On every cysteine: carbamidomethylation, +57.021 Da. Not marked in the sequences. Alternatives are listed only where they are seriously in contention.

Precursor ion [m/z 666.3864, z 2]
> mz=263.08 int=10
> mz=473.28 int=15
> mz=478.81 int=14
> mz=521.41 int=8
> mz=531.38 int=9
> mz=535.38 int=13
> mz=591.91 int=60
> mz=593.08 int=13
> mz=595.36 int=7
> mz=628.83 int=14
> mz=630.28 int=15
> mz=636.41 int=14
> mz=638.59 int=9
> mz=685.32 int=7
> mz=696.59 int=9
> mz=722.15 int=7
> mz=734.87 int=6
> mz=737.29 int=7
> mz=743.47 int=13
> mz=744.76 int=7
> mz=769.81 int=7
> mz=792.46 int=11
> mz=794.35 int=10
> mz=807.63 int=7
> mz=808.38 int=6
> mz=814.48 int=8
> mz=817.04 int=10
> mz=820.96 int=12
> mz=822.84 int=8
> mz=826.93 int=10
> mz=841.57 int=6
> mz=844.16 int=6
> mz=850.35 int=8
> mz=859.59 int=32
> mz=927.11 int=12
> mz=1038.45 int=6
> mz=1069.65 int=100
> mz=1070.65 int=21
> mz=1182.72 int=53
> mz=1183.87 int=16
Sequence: IPTGLLTYPILM [firm, 99%]
Mods: none | Calculated monoisotopic mass: 1330.7570 Da | Mass error: +0.9 ppm | Share of listed intensity explained: 49% | Bonds covered: 6 of 11 | Neutral mass: 1330.758 Da | Order not fixed by the main ion series: I1-L5, P9-I10
Interpreted peaks:
- 263.08: y2+
- 473.28: y4+
- 636.41: y5+
- 737.29: y6+
- 850.35: y7+
- 595.36: b6+
- 696.59: b7+
- 859.59: b8+
- 1069.65: b10+
- 1182.72: b11+
- 841.57: b8-H2O+
- 1070.65: b10+ iso1
- 1183.87: b11+ iso1

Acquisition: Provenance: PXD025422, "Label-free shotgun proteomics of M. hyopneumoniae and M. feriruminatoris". Organisms in this study: Mesomycoplasma hyopneumoniae 232 and Mycoplasma feriruminatoris. Sample conditions: strain: 232; material: cells; medium: Hayflick medium without glucose with 0.5% sodium pyruvate; time: 48 h growth. Proteolysis was carried out with trypsin. Instrument: LTQ Orbitrap Velos, CID. Low-resolution MS/MS; allow 0.5 m/z on fragment masses.